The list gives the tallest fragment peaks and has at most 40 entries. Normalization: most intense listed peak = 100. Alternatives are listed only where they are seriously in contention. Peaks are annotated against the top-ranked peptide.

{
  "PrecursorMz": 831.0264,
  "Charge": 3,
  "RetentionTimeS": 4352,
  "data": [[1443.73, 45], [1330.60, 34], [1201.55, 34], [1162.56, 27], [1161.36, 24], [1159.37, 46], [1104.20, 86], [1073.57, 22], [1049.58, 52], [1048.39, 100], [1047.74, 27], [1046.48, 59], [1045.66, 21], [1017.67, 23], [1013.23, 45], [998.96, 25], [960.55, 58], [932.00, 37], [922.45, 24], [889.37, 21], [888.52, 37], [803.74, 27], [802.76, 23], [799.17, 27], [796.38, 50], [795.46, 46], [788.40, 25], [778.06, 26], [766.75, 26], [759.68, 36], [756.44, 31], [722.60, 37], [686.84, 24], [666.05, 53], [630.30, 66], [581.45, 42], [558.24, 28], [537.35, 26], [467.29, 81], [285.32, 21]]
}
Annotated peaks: 467.29 y3 +YER; 630.30 y4 +Y; 888.52 y6 +EE; 1048.39 y7 +C(cam); 1161.36 y8 +I; 581.45 y8++; 766.75 y11++ +LQE; 1104.20 y18++; 285.32 b2 +(cam)-NL; 558.24 b5 +SDA; 960.55 b9; 1073.57 b10 +L; 537.35 b10++; 1201.55 b11 +Q; 1330.60 b12 +E; 666.05 b12++; 1443.73 b13 +I; 722.60 b13++; 802.76 b14++ +C(cam); 1013.23 b17++ +EEY; 1159.37 b19++ +YE; 922.45 b16-H2O++; 889.37 y6 M+1; 1049.58 y7 M+1
Top candidate: (cam)-NLSDASEGELQEIC(cam)EEYYER
Conf.: toss-up, 45%
Competing matches: NLSD(cam)ASEGELQEIC(cam)EEYYER, long shot, 15%
The peaks do not settle the modification site.

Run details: This sample is of Drosophila melanogaster origin. Sample conditions: material: brain (adult neurons); genotype: elavGS-driven polyPR (90-100 repeats) with GSTAP tag; treatment: bait: polyPR; extract: tandem affinity purification (GSTAP). Digest: trypsin. Run on LTQ Orbitrap Velos, fragmented with CID. Expect fragment mass errors of up to 0.5 m/z.